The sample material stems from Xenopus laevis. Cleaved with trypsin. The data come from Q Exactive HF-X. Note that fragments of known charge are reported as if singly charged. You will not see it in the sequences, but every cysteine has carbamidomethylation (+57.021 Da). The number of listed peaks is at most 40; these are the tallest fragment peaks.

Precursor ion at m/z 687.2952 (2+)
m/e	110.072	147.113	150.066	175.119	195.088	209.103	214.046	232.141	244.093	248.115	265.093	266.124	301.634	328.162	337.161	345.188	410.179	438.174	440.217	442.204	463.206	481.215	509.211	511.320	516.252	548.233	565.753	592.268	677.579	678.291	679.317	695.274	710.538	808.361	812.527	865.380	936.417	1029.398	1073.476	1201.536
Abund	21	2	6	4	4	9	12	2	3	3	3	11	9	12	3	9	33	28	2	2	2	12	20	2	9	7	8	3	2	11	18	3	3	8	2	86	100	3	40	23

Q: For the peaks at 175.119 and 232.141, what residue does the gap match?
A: Gap of 57.022 observed, consistent with residue mass 57.021 for glycine (G).

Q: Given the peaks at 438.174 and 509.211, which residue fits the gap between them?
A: A gap of 71.037 fits alanine (A), residue mass 71.037.

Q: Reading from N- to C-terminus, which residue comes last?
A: Arginine, i.e. R.

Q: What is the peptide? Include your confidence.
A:
1. GDAGHAGEYGNP[+15.9949]GR (0.90)

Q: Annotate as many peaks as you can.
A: 110.07 [immonium H]; 175.12 [y1+]; 195.09 [GH internal]; 209.10 [HA internal]; 232.14 [y2+]; 244.09 [b3+]; 266.12 [AGH internal]; 328.16 [y3-NH3+]; 337.16 [AGHA internal]; 345.19 [y3+]; 410.18 [a5+]; 438.17 [b5+]; 442.20 [y4-NH3+]; 481.22 [a6+]; 509.21 [b6+]; 516.25 [y5+]; 565.75 [y11++]; 592.27 [y12-H2O++]; 678.29 [parent-H2O++]; 679.32 [y6+]; 695.27 [b8+]; 808.36 [y7+]; 865.38 [y8+]; 936.42 [y9+]; 1029.40 [b11+]; 1073.48 [y10+]; 1201.54 [y12+]

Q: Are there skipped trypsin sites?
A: No missed sites.

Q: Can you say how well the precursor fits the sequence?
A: The error is +0.2 ppm relative to the theoretical m/z of 687.2951.